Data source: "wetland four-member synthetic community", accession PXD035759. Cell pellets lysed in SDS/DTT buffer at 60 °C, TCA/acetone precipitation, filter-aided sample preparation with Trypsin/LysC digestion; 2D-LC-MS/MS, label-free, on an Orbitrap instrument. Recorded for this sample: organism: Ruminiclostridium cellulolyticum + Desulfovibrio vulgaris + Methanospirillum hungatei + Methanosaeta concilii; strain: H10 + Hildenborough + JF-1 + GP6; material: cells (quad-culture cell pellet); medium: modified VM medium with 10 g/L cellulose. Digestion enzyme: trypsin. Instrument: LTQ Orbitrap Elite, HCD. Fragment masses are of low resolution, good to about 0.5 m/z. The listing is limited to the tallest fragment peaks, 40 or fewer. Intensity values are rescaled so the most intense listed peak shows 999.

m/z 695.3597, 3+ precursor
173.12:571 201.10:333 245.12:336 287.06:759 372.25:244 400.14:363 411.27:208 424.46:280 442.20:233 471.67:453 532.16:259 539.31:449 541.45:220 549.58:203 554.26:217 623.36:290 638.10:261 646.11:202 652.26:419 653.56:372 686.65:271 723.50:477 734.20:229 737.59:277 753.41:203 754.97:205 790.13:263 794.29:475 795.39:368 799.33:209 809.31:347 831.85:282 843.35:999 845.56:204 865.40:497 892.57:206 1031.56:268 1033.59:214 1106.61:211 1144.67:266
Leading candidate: DGNIPGLGVDPALAAAAFSAEK
Estimated probability: 90%
Lower-ranked matches: none in contention
Elemental formula: C92H146N24O31
Theoretical neutral mass: 2083.0586 Da
Mass error: -0.6 ppm
Explained intensity: 43%
Bonds covered: 9 of 21
Source protein: Periplasmic chaperone PpiD (DVU_1065, Q72D64)
Position in protein: 536-557
Protein's organism: Nitratidesulfovibrio vulgaris
Neutral mass: 2083.057 Da
Order taken from the database: D1-G2, P5-G6, L7-A12, A17-K22
Annotated peaks:
- 652.26: y6
- 723.50: y7
- 865.40: y9
- 843.35: y18(2+)
- 173.12: b2
- 287.06: b3
- 400.14: b4
- 554.26: b6
- 1106.61: b12
- 646.11: b14(2+)
- 1031.56: y11-18
- 372.25: a4
- 794.29: y8 or y17(2+)